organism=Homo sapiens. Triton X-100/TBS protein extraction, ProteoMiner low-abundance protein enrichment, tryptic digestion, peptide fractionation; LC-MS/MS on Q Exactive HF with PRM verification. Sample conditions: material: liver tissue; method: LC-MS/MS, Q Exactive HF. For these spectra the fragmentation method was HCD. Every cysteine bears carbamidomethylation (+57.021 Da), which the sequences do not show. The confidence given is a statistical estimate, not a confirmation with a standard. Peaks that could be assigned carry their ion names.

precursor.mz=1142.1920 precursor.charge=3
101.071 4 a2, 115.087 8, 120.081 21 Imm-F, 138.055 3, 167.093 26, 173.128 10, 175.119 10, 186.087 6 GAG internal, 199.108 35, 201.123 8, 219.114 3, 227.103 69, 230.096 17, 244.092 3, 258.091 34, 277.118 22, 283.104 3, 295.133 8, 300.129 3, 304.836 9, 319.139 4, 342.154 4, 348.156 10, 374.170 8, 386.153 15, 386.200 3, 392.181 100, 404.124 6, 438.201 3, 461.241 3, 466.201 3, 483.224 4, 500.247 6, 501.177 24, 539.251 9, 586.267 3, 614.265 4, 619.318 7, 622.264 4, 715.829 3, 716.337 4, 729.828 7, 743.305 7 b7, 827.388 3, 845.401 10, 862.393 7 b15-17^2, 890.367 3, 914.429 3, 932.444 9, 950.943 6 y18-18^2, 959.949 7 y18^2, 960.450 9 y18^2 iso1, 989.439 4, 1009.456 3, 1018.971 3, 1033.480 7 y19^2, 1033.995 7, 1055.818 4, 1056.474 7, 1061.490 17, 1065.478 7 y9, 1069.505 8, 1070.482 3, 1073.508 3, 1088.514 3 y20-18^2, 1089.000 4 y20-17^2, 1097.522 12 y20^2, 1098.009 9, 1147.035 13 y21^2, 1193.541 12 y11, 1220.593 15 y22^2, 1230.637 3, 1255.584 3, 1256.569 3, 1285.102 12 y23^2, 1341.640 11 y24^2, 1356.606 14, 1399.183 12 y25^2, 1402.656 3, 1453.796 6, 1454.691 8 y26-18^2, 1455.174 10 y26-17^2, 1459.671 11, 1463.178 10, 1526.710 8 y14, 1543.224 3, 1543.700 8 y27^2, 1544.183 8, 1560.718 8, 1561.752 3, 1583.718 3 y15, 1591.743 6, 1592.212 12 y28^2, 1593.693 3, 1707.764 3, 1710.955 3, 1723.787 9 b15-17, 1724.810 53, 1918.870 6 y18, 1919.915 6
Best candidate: AGLPCQ[Deamidated]DLEFVQFHPTGIYGAGCLITEGCRG 85%
PTMs: deamidation on Q6
Formula: C149H226N40O47S3
Monoisotopic mass: 3423.5686 Da
Cleavages seen: 14 of 30
Protein: Succinate dehydrogenase [ubiquinone] flavoprotein subunit, mitochondrial (SDHA, P31040)
Species: Homo sapiens
Residues the ladder does not order: A1-L3, C5-Q6, H14-T16, I18-G20, A21-G22, C23-G31